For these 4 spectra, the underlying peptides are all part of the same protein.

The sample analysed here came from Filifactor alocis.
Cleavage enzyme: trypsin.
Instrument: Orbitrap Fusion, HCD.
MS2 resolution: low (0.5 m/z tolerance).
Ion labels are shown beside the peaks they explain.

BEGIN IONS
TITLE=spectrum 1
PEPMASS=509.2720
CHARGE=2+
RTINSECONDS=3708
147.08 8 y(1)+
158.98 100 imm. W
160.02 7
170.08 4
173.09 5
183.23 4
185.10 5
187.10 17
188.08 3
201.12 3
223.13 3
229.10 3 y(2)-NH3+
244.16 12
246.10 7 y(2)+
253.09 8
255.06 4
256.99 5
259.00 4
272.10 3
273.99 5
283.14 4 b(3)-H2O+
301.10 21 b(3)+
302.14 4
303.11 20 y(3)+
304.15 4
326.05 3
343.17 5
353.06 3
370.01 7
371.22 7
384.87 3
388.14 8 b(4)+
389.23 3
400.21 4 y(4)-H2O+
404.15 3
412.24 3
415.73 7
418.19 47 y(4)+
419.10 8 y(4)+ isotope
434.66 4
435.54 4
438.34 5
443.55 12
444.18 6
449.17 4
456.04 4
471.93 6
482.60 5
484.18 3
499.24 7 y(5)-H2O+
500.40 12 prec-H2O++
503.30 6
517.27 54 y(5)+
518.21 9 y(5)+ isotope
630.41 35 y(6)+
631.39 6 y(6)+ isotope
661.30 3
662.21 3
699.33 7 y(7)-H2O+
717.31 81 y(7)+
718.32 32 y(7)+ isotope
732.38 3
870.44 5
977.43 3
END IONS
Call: GGWSIVDGVK 99%

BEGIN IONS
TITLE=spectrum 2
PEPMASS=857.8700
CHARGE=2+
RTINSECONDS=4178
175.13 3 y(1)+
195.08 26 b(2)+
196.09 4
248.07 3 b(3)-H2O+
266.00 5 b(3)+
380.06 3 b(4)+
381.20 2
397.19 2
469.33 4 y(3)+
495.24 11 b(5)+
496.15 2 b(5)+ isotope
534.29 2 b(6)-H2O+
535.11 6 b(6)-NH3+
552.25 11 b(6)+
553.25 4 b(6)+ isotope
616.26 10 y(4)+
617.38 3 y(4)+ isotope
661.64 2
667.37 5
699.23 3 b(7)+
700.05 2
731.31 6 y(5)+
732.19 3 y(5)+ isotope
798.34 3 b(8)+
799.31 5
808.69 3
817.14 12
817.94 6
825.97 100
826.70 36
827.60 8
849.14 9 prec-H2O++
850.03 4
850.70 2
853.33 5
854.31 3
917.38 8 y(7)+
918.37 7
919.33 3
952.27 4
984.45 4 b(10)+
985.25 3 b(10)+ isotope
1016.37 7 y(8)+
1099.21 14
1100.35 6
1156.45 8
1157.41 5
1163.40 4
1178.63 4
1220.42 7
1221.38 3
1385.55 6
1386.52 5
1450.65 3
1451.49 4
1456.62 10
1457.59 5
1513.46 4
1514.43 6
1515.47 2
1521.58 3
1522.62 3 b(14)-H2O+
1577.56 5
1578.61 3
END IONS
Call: HGANDGFVADDFFM(ox)R 99%

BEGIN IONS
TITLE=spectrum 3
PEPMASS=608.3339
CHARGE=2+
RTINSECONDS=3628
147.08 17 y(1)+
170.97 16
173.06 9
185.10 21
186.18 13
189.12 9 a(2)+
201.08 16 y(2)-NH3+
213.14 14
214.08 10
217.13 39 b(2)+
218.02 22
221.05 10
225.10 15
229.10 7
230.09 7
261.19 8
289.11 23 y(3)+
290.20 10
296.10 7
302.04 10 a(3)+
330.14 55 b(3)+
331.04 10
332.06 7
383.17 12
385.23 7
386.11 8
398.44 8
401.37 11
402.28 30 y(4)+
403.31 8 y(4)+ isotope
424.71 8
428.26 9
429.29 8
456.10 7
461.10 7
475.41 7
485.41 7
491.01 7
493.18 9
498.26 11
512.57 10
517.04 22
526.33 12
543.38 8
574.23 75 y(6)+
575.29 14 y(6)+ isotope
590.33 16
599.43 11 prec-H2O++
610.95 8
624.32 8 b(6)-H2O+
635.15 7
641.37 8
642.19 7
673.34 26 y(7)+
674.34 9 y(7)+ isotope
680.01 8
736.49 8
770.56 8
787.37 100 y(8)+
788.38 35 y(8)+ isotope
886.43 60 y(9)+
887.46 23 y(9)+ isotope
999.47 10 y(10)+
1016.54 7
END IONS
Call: TDIVNVGDIAAK 99%

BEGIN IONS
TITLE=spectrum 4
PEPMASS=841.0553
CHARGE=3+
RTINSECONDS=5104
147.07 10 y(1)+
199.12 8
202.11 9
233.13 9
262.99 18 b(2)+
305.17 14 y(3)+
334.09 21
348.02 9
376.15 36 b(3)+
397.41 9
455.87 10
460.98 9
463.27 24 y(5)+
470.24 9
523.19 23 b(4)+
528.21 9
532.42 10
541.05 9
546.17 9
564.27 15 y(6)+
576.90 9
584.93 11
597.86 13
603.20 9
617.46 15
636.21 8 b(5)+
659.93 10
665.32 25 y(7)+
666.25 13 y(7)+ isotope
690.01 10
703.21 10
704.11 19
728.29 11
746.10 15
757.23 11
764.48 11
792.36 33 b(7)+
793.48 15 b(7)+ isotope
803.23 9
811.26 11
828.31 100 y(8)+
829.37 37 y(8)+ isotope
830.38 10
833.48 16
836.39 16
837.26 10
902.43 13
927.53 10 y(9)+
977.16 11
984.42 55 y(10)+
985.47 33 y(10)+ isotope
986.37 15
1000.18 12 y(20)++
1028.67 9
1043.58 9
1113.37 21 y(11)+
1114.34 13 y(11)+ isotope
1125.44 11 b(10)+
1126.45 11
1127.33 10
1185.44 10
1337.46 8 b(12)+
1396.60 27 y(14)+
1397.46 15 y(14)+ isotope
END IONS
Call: M(ox)DLFLGVAM(ox)DPDAEGVYTTGTSAK 99%

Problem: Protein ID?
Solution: Uncharacterized protein (HMPREF0389_00797, D6GQ22).

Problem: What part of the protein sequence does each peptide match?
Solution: GGWSIVDGVK (60-69), HGANDGFVADDFFMR (70-84), TDIVNVGDIAAK (156-167), MDLFLGVAMDPDAEGVYTTGTSAK (261-284).

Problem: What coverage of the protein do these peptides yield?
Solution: Residue count: 61 covered of 326 total (19%).